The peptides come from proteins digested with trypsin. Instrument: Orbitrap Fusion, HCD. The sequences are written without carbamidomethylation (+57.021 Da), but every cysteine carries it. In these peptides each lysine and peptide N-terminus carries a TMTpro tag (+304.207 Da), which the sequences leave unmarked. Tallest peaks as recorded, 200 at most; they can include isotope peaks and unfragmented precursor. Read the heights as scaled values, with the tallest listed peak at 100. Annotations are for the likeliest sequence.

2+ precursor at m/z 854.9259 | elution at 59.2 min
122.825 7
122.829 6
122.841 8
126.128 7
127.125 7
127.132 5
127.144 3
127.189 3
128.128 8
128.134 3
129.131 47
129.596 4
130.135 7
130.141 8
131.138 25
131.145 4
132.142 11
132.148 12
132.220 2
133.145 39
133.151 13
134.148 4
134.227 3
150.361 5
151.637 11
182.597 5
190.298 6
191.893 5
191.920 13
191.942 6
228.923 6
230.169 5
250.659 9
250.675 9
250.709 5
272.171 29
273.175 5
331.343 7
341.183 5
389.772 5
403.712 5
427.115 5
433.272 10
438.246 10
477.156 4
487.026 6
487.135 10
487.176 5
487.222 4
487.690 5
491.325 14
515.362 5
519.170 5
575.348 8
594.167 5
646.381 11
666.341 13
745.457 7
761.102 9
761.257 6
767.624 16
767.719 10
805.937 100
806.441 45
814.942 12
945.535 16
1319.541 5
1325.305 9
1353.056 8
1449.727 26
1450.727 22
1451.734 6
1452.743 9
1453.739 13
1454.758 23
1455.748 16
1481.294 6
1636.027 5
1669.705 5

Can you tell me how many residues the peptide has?
Residue count: 13.

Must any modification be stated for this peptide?
Reportable modification: yes; phosphorylation on S11.

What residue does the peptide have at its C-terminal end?
R (arginine).

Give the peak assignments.
272.171 [y2 +PR]; 433.272 [b1 +Q]; 575.348 [b3 +AA]; 646.381 [b4 +A]; 745.457 [b5 +V]; 945.535 [b7 +AE]; 438.246 [y4-H3PO4]; 666.341 [y6-H3PO4]; 805.937 [precursor-H3PO4^2]; 126.128 [reporter]; 127.125 [reporter]; 127.132 [reporter]; 128.128 [reporter]; 128.134 [reporter]; 129.131 [reporter]; 130.135 [reporter]; 130.141 [reporter]; 131.138 [reporter]; 131.145 [reporter]; 132.142 [reporter]; 132.148 [reporter]; 133.145 [reporter]; 133.151 [reporter]; 134.148 [reporter]; 273.175 [y2 iso1]; 806.441 [precursor-H3PO4^2 iso1]

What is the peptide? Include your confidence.
QAAAVAEPMPS[Phospho]PR (prob. 0.99)

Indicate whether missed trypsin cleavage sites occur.
It has none.